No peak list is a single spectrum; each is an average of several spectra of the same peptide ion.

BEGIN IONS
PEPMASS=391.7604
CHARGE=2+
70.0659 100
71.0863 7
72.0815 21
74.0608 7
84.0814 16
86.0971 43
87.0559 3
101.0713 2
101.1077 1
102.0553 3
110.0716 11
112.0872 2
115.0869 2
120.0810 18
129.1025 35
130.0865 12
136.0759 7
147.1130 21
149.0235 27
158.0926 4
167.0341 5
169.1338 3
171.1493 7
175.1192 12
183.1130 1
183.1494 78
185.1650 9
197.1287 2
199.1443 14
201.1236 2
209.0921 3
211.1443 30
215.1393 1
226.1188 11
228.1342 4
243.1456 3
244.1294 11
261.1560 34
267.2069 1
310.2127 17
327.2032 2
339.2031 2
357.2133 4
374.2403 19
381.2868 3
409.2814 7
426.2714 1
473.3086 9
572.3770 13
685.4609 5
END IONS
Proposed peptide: PIVVINK (secure)
PTMs: none; Molecular formula: C37H67N9O9; Calculated mass: 781.5062 Da; Explained intensity: 78%; Organism: Escherichia coli; Order not fixed by the main ion series: none
Fragment assignments:
70.0659	P immonium
72.0815	V immonium
84.0814	K-NH3 immonium
86.0971	L/I immonium
87.0559	N immonium
101.1077	K immonium
129.1025	y1-H2O
130.0865	y1-NH3
147.1130	y1
171.1493	int(VV-CO)
183.1494	a2
199.1443	int(VV)
211.1443	b2
228.1342	int(IN)
243.1456	y2-H2O
244.1294	y2-NH3
261.1560	y2
310.2127	b3
327.2032	int(VIN)
357.2133	y3-NH3
374.2403	y3
381.2868	a4
409.2814	b4
426.2714	int(VVIN)
473.3086	y4
572.3770	y5
685.4609	y6

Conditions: This sample is of Escherichia coli origin. Dissociation method: HCD.